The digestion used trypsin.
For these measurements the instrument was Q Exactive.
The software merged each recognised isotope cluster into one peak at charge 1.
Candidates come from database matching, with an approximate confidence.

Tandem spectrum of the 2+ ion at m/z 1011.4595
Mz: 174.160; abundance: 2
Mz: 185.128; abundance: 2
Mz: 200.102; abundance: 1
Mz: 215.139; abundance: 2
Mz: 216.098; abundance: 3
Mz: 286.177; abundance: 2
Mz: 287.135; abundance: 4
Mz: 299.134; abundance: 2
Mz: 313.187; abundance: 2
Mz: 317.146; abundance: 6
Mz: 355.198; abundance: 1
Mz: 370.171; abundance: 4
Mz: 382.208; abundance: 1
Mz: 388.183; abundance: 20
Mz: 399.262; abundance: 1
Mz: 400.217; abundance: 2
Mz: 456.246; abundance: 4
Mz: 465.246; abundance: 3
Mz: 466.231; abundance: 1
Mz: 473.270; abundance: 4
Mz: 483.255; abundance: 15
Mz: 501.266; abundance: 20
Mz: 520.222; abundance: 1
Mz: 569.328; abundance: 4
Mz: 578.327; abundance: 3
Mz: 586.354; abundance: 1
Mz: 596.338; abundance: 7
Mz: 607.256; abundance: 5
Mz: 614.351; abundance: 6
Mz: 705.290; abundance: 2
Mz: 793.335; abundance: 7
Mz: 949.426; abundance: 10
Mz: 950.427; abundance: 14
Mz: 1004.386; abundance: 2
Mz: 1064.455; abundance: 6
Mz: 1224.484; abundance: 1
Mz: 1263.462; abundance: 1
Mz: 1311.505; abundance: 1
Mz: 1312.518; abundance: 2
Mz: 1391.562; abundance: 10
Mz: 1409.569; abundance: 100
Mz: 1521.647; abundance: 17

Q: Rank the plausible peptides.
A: TSQALLPSC(+57.02)N(+0.98)GVWSDEEK
Chance of being right: 99%
Alternatives: n/a

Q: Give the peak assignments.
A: 185.13: int(AL), 200.10: int(QA), 216.10: int(SQ), 287.14: int(SQA), 299.13: b3-H2O, 313.19: int(QAL), 317.15: b3, 370.17: b4-H2O, 388.18: b4, 400.22: int(SQAL), 473.27: a5, 483.26: b5-H2O, 501.27: b5, 520.22: y4, 586.35: a6, 596.34: b6-H2O, 607.26: y5, 614.35: b6, 793.34: y6, 949.43: y8, 1064.46: y9, 1224.48: y10, 1311.51: y11, 1521.65: y13

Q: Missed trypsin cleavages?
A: No, none.

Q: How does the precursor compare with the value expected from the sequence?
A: Theoretical m/z 1011.4597; mass error -0.2 ppm.

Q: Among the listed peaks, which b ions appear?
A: b3, b4, b5 and b6.

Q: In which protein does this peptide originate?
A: Cytosolic carboxypeptidase 1 (ccpp-1, O76373), residues 34 to 51.